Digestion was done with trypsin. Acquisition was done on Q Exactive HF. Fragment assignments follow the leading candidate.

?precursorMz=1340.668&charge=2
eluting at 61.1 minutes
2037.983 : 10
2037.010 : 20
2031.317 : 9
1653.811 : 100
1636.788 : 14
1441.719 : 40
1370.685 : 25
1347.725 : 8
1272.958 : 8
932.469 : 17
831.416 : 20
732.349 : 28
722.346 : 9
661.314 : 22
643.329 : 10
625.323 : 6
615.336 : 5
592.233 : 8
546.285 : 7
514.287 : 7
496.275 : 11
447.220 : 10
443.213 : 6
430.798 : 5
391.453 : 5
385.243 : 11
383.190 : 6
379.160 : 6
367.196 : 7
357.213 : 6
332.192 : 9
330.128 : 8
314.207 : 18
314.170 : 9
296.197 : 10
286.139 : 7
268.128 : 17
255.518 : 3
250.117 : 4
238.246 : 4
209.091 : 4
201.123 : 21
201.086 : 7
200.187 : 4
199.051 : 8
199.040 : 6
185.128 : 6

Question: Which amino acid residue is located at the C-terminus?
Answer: K (lysine).

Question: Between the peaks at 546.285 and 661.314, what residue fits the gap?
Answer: Measured gap 115.029 versus residue mass 115.027: a match to aspartate (D).

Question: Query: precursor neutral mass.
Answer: By the relation M = (m/z − 1.00728) × 2, M is 2679.321 Da.

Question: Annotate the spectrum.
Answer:
332.19  y3 +ANK
447.22  y4 +D
546.29  y5 +V
661.31  y6 +D
732.35  y7 +A
831.42  y8 +V
932.47  y9 +T
1370.69  y13
1441.72  y14 +A
1653.81  y16 +PD
2037.98  y20
201.12  b2 +SI
314.21  b3 +L
385.24  b4 +A
514.29  b5 +E
643.33  b6 +E
1636.79  y16-17
296.20  b3-18
496.28  b5-18
625.32  b6-18
615.34  a6
185.13  int LA
201.09  int AE
268.13  int PST-18
286.14  int PST
314.17  int LAE
330.13  int AEE
383.19  int VPDA
443.21  int LAEE

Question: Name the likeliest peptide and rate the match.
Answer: SILAEEPSTVPDAPNNLTVADVDANK (confidence 99%)